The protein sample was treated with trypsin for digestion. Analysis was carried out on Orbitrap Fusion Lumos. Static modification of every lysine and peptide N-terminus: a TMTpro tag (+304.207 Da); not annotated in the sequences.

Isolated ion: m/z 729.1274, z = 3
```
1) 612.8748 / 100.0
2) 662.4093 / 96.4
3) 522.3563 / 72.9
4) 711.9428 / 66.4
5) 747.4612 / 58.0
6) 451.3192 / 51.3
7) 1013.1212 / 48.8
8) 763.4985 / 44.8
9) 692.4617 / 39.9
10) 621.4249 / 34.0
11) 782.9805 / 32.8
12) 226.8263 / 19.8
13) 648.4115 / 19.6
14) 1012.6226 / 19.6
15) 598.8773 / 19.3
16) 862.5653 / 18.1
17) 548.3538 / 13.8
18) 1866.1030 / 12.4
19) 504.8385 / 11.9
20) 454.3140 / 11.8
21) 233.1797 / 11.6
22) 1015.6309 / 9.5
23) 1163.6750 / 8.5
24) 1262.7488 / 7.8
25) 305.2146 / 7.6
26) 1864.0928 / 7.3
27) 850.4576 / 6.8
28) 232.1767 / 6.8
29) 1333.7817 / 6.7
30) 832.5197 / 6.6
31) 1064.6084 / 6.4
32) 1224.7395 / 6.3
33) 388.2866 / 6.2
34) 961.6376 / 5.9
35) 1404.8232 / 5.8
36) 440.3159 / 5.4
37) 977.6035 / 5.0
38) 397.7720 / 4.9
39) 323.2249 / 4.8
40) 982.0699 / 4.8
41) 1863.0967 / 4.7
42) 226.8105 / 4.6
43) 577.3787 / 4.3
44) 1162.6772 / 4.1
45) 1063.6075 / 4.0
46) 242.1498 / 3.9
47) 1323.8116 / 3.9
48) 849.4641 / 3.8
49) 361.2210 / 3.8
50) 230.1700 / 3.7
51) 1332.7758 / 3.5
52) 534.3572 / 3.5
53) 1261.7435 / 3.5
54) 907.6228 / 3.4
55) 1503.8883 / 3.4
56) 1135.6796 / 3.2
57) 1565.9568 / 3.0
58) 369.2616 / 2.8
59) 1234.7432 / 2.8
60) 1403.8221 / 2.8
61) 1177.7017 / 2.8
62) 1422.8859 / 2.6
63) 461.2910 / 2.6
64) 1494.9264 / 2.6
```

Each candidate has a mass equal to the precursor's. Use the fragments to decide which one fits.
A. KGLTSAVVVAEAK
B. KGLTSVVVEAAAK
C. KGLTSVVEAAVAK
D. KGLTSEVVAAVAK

Pick D, KGLTSEVVAAVAK. Totals of matched b and y ions: 10 for A, 10 for B, 17 for C and 23 for D.

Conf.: 99%
Assignments: 242.1498: internal-VAA, 305.2146: tag ion, 369.2616: b1(2+), 397.7720: b2(2+), 451.3192: y1, 454.3140: b3(2+), 504.8385: b4(2+), 522.3563: y2, 548.3538: b5(2+), 612.8748: b6(2+), 621.4249: y3, 662.4093: b7(2+), 692.4617: y4, 711.9428: b8(2+), 747.4612: b9(2+), 763.4985: y5, 782.9805: b10(2+), 832.5197: b11(2+), 862.5653: y6, 907.6228: b3, 961.6376: y7, 1177.7017: y9, 1224.7395: b6, 1323.8116: b7, 1422.8859: b8